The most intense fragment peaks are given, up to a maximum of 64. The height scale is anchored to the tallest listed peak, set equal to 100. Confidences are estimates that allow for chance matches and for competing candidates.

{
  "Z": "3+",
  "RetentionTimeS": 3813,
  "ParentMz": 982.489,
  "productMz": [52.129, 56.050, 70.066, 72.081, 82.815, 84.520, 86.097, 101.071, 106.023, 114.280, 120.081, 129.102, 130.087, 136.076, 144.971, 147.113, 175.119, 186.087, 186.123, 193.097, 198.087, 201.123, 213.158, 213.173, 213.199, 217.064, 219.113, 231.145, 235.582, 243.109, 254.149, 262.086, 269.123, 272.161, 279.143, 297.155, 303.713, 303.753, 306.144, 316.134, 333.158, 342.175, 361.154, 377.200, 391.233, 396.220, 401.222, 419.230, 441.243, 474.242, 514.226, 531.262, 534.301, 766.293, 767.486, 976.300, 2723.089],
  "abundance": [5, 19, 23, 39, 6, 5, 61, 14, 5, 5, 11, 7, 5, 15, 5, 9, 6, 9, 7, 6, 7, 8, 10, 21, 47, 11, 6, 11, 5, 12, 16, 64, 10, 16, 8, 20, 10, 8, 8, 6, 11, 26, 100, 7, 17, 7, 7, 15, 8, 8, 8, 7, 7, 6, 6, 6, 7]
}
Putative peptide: M(+15.99)NVLGLPVITATQM(+15.99)LDSMEENPRPTR (prob. 30%) or M(+15.99)NVLGLPVITATQMLDSM(+15.99)EENPRPTR (prob. 30%) or none of these (prob. 40%)
Too few site-determining ions to place the modification firmly.
Precursor neutral mass: 2944.445 Da
Peak assignments for the leading candidate: b3+ = 361.154, b2+ = 262.086, immonium L/I = 86.097, immonium V = 72.081, immonium P = 70.066, b3-CH4SO+ = 297.155, immonium Q = 101.071, a3+ = 333.158, b4+ = 474.242, b2-CH4SO+ = 198.087, b5+ = 531.262, y1+ = 175.119

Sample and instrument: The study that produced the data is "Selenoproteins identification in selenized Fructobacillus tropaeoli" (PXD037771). The sample material stems from Fructobacillus tropaeoli. Conditions of this sample: strain: CRL 2034; material: cell-free extract; medium: MRSf; time: 24 h growth; extract: size-exclusion chromatography selenium peak fraction, trypsin digest. Digestion was done with trypsin. Which instrument and fragmentation? Q Exactive HF and HCD.